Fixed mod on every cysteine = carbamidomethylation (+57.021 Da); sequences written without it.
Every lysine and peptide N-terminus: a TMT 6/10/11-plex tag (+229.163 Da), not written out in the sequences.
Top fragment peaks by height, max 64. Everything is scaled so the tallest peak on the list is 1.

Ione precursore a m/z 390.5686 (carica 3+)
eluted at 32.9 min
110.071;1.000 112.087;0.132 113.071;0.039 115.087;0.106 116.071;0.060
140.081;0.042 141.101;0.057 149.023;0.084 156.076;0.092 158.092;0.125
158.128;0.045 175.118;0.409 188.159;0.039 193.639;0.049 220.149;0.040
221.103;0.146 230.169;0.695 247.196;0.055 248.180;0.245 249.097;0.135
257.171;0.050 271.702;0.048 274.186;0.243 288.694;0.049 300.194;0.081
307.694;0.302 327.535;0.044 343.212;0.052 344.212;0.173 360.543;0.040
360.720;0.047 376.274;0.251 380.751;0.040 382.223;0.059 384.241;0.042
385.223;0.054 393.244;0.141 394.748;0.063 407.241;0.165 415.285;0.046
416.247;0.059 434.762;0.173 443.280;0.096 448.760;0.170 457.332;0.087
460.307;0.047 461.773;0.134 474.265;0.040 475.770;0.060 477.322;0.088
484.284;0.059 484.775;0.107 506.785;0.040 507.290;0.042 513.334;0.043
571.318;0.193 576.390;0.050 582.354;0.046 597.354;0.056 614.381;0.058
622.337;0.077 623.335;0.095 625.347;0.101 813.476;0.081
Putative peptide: NVRPAEVR (confidence 99%)
PTMs: only the fixed ones
Molecular formula: C47[13C]4H89N16[15N]O14
Calculated monoisotopic mass: 1168.6879 Da
Share of listed intensity explained: 33%
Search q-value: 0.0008
Source protein: Nuclear pore membrane glycoprotein 210 (Nup210, Q9QY81)
Taxon: Mus musculus
Neutral mass: 1168.684 Da
Marked peaks:
  230.169 tag ion
  175.118 y1+
  274.186 y2+
  571.318 y5+
  344.212 b1+
  448.760 b6++
  112.087 immonium R-NH3
  158.092 y1-NH3+
  443.280 b2+
  300.194 b3++
  415.285 a2+
  582.354 b3-NH3+
  384.241 b5++
  474.265 y4+

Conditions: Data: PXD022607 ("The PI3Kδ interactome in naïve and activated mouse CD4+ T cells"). The sample originates from Mus musculus. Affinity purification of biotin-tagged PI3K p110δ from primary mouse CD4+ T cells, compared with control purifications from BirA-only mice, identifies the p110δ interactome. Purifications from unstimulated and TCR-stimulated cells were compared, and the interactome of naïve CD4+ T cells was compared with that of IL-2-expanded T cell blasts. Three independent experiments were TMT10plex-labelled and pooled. Sample conditions: material: CD4+ T cell blasts; extract: streptavidin affinity purification; mixed: p110δ-AviTag vs control pull-down, unstimulated vs TCR-stimulated. Digestion of the proteins employed trypsin. Fragmentation by HCD; spectra measured on Q Exactive Plus.